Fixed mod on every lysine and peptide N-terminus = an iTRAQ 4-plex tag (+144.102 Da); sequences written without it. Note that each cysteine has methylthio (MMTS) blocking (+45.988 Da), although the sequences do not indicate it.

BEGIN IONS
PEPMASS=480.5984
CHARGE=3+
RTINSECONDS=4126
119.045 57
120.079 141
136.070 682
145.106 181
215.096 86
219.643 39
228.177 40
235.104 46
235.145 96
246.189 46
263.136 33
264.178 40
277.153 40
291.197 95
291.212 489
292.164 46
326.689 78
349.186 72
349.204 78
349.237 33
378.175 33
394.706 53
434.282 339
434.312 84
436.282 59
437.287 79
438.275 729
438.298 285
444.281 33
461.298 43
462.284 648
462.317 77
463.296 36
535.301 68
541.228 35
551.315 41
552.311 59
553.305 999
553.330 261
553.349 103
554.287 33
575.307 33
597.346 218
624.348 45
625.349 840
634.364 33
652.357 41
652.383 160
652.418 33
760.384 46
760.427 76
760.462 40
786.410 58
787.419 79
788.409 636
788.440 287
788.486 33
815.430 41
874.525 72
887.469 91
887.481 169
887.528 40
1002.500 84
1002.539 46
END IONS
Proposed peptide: FGLYYVDFK
Reliability: 99%
Precursor error: -0.5 ppm | Observed mass: 1438.773 Da | Order taken from the database: F1-G2
Labelled peaks:
y3	553.305
b4	625.349
y2	438.275
b3	462.284
b5	788.409
y1	291.212
a3	434.282
a4	597.346
b6	887.481
y4	652.383
imm(F)	120.079
b7	1002.500
y4++	326.689
b2	349.204
y3-H2O	535.301
y5	815.430
a1	264.178
y3++	277.153
y2++	219.643
internal YYVD	541.228
internal YV	263.136
y4-H2O	634.364
b3-H2O	444.281

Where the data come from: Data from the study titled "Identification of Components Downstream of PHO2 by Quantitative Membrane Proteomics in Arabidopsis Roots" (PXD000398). The sample analysed here came from Arabidopsis thaliana. The study searched for proteins downstream of the ubiquitin-conjugating enzyme PHO2 in Arabidopsis roots. It used iTRAQ-labelled quantitative membrane proteomics, comparing wild type and the pho2 mutant under two phosphate growth conditions, with SCX-fractionated replicate sets. Conditions of this sample: material: root; fraction: SCX fraction 48. The proteins were cleaved with trypsin. Source instrument: TripleTOF 5600.